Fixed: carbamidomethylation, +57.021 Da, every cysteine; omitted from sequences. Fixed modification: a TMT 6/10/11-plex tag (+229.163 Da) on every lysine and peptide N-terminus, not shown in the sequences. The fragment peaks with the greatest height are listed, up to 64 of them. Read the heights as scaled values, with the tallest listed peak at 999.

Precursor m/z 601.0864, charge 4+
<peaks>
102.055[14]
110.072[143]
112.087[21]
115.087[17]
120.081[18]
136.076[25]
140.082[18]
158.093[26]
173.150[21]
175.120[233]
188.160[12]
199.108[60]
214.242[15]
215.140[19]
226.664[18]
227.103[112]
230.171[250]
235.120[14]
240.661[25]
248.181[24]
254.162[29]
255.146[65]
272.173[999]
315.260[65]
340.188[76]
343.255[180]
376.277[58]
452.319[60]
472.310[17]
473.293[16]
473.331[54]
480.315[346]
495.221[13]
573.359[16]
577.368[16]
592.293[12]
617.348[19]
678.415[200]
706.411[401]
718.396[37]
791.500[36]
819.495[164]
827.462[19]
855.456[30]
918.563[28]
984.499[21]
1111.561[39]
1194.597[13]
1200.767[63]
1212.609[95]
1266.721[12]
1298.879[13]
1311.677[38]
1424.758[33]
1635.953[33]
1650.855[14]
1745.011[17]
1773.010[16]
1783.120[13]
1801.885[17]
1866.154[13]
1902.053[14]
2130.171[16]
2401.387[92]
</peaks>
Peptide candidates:
1. IHPELVTGSKDHELDPR (very high, 99%)
Monoisotopic mass: 2400.3167 Da | Precursor mass error: -0.1 ppm | Cleavages seen: 11 of 16 | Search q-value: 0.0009 | Protein: Hamartin (TSC1, Q92574) | Residues: 229-245 | Organism: Homo sapiens | Order not shown by the fragments: T7-D11, L14-D15
Explained peaks: y1 175.12; y2 272.17; b1 343.26; b2 480.32; b2++ 240.66; b3 577.37; b4 706.41; b5 819.50; b6 918.56; b11 1635.95; b12 1773.01; b13 1902.05; b15 2130.17; y1-NH3 158.09; y2-H2O 254.16; y2-NH3 255.15; a1 315.26; a2 452.32; a4 678.42; a5 791.50; a12 1745.01; int PE-CO 199.11; int PE 227.10; int HP 235.12; int PEL 340.19; int KD 473.29; int DHEL 495.22; int GSKD 617.35; immonium E 102.06; immonium H 110.07; immonium R-NH3 112.09; whole tag 230.17

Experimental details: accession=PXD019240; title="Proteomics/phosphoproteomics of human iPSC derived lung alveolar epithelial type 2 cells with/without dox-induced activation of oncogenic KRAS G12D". The sample derives from Homo sapiens. Sample conditions: strain: iPSC line with NKX2-1 GFP and SFTPC tdTomato reporters; material: iPSC-derived alveolar epithelial type 2 cells; genotype: doxycycline-inducible KRAS G12D in AAVS1; extract: whole proteome; tmt mix: doxycycline vs vehicle. Protease used: trypsin. Acquisition was done on Q Exactive HF-X. Peaks come from MaxQuant's processed lists, in which most multiply charged fragments are given as 1+.